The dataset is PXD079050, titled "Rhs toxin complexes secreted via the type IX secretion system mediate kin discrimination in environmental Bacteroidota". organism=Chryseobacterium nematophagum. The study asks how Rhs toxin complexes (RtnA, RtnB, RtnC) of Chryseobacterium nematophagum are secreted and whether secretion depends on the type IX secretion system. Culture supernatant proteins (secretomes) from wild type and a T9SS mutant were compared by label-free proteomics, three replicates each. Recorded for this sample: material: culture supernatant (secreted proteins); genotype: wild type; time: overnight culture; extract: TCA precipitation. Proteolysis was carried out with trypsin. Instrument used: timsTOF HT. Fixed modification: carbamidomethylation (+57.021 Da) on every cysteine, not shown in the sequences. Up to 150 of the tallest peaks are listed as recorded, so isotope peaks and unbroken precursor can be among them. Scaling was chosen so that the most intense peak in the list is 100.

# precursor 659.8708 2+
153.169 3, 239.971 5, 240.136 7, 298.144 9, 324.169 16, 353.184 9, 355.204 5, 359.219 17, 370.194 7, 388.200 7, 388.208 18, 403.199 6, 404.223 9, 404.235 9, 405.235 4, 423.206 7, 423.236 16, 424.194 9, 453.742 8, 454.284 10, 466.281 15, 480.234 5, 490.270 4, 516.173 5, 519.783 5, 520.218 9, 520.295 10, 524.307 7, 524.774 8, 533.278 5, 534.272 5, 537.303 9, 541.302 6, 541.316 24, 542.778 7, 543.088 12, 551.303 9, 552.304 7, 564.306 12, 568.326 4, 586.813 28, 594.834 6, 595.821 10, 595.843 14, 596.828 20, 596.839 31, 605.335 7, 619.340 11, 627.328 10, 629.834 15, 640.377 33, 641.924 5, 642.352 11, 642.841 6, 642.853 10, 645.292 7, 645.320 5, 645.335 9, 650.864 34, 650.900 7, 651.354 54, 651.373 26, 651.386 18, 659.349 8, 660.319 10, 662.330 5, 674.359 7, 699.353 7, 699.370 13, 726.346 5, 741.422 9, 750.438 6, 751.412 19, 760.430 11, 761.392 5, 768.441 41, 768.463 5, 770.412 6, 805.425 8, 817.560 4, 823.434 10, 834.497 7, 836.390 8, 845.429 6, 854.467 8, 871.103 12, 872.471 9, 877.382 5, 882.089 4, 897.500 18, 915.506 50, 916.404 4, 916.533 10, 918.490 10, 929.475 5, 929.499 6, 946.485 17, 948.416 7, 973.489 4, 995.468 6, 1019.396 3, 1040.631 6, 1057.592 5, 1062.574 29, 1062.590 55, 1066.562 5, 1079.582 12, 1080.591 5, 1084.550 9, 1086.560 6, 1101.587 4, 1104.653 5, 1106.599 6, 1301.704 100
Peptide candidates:
#1 QKFFQVSVHAK, probability 99%
Error: +5.8 ppm
Explained intensity: 35%
Backbone bonds with an ion: 10 of 10
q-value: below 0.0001
Protein: Thiol-activated cytolysin (D1631_06400, A0A3M7L8Z7)
Position in protein: 219-229
Organism: Chryseobacterium nematophagum
Neutral mass: 1317.727 Da
Order not fixed by the main ion series: none
Assignments:
- 355.204: y3 +HAK
- 454.284: y4 +V
- 541.316: y5 +S
- 640.377: y6 +V
- 768.441: y7 +Q
- 915.506: y8 +F
- 1062.574: y9 +F
- 595.843: y10^2 +K
- 404.223: b3 +QKF
- 551.303: b4 +F
- 1101.587: b9
- 586.813: b10^2 +A
- 750.438: y7-18
- 751.412: y7-17
- 897.500: y8-18
- 240.136: b2-17
- 533.278: b4-18
- 534.272: b4-17
- 662.330: b5-17
- 761.392: b6-17
- 1084.550: b9-17
- 542.778: b9-17^2
- 650.864: precursor-18^2
- 651.354: precursor-17^2
- 324.169: internal-SVH
- 423.206: internal-FFQ
- 423.236: internal-KFF